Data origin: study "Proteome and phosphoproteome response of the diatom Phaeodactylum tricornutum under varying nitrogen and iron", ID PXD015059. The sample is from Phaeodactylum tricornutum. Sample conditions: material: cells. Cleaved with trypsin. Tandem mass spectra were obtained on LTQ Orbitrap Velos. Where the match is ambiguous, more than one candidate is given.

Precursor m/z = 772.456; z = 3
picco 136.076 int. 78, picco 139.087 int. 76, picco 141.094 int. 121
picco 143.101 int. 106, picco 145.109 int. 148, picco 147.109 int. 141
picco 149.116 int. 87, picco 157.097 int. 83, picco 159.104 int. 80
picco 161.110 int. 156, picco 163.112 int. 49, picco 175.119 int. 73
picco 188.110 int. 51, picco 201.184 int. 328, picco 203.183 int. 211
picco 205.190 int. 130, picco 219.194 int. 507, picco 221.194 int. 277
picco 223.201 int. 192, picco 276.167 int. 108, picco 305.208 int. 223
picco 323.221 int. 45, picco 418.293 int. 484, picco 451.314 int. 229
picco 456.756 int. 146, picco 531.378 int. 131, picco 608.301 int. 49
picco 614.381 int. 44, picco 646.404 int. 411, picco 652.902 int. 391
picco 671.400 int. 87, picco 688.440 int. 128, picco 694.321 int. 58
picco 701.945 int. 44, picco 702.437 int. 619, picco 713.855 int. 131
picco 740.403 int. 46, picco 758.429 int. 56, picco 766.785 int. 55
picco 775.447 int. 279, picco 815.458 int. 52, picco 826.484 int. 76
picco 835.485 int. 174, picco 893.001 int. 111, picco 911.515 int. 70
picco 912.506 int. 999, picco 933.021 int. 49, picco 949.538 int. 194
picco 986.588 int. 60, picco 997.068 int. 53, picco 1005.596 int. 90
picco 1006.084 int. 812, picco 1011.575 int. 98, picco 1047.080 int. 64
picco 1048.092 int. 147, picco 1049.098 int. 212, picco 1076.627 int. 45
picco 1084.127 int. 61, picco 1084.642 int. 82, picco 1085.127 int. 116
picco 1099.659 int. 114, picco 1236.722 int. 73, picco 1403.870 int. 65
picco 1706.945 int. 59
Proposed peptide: [+304.2054]-LLDEPK[+304.2054]VPGSGYK[+304.2054], 0.99
Elemental formula: C85[13C]21H175N24[15N]3O29; Theoretical neutral mass: 2314.3665 Da; Cleavages seen: 11 of 12; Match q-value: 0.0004; Source protein: Uncharacterized protein (PTTT1_LOCUS27118, A0A8J9S8M8); Taxon: Phaeodactylum tricornutum; Precursor neutral mass: 2314.346 Da; Order taken from the database: P5-K6
Peak assignments:
ion	m/z
imm Y	136.076
b1	418.293
y1	451.314
y6²⁺	456.756
b2	531.378
y2	614.381
b3	646.404
b6²⁺	652.902
y3	671.400
b7²⁺	702.437
y4	758.429
prec-NH3³⁺	766.785
b4	775.447
y5	815.458
y10-H2O²⁺	826.484
y10²⁺	835.485
y11²⁺	893.001
y6	912.506
b12²⁺	933.021
y12²⁺	949.538
y7	1011.575
b7	1403.870